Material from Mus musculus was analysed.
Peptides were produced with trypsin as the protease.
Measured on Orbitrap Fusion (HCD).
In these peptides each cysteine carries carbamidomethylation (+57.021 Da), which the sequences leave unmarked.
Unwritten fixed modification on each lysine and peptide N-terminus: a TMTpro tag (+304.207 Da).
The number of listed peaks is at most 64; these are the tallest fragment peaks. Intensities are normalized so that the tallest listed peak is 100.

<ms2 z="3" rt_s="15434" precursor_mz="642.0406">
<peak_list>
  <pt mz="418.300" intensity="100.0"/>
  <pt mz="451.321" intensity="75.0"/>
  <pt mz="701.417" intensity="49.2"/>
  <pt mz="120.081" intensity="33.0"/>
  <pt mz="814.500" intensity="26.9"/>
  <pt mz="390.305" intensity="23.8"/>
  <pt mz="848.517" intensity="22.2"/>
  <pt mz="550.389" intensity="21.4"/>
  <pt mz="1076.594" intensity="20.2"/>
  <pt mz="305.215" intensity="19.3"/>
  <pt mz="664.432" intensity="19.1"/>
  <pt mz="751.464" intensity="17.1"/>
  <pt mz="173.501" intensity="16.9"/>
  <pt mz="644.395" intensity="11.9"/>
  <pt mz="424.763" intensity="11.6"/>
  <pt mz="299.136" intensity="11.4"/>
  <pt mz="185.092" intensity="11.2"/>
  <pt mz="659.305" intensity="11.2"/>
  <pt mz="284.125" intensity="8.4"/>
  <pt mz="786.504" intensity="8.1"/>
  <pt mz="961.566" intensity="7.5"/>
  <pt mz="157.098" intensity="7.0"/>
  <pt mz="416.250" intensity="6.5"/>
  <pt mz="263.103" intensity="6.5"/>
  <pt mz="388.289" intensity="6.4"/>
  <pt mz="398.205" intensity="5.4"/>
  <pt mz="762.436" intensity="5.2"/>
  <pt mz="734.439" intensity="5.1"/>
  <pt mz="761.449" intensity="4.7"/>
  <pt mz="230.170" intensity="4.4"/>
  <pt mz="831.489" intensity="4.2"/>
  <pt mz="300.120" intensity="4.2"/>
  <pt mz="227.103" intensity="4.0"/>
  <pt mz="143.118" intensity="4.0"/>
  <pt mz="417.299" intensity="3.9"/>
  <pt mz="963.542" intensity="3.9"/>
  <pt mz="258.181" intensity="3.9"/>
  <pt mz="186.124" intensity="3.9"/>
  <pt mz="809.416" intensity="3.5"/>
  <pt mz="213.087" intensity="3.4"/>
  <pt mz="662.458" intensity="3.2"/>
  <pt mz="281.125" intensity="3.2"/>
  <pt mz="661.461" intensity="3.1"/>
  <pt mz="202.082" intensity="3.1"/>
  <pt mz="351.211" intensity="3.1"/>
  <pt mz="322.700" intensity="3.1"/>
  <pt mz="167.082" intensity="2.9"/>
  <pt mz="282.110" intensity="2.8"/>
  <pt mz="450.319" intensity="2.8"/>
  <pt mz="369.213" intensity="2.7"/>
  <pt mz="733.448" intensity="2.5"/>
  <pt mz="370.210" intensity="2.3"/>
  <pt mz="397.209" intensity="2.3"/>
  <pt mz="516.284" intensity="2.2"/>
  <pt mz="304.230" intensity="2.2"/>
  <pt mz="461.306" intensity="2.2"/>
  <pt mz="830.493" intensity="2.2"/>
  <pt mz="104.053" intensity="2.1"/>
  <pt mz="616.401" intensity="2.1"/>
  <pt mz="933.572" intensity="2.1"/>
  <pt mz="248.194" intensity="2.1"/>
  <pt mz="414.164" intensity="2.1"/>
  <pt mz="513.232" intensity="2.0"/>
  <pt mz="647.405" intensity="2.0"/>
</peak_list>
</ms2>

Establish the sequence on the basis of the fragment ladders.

Charge 3+ and m/z 642.0406 put the neutral mass of the precursor at 1923.100 Da.

Starting from water plus a proton (19.018), the y series reads from the C-terminus:
y1 451.321: +432.303 = K(+304.21)
y2 550.389: +99.068 = V
y3 664.432: +114.043 = N
y4 751.464: +87.032 = S
y5 848.517: +97.053 = P
y6 963.542: +115.025 = D
The last y ion falls 960.57 short of MH+, which corresponds to an open gap

Beginning at a proton (1.007), read the b ions from the N-terminus:
b1 418.300: +417.293 = L/I with the terminal +304.21
b3 644.395: +226.095 = a gap that may be E + P (this step gives no order)
b4 701.417: +57.022 = G
b5 814.500: +113.083 = L/I
b6 961.566: +147.066 = F
b7 1076.594: +115.028 = D

Result: L[gap 226.095]GLFDPSNVK, incomplete where a mass is shown. Any L could be I.

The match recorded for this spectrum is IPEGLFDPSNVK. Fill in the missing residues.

Gap 226.095 -> PE (226.095)
Calculated mass 1923.096 Da; observed 1923.100 Da.

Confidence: very high
Annotated peaks: 120.081 imm. F | 157.098 int. PS-28 | 167.082 int. PS-18 | 185.092 int. PS | 202.082 int. SN | 213.087 int. DP | 227.103 int. PE | 263.103 int. FD | 281.125 int. PSN-18 | 282.110 int. DPS-18 | 284.125 int. PEG | 299.136 int. PSN | 300.120 int. DPS | 305.215 cleaved tag | 390.305 a1 | 397.209 int. PEGL | 398.205 int. PSNV | 414.164 int. DPSN | 416.250 y5-17(2+) | 418.300 b1 | 424.763 y5(2+) | 451.321 y1 | 550.389 y2 | 616.401 a3 | 644.395 b3 | 647.405 y3-17 | 659.305 int. PEGLFD | 664.432 y3 | 701.417 b4 | 733.448 y4-18 | 734.439 y4-17 | 751.464 y4 | 786.504 a5 | 814.500 b5 | 831.489 y5-17 | 848.517 y5 | 933.572 a6 | 961.566 b6 | 963.542 y6 | 1076.594 b7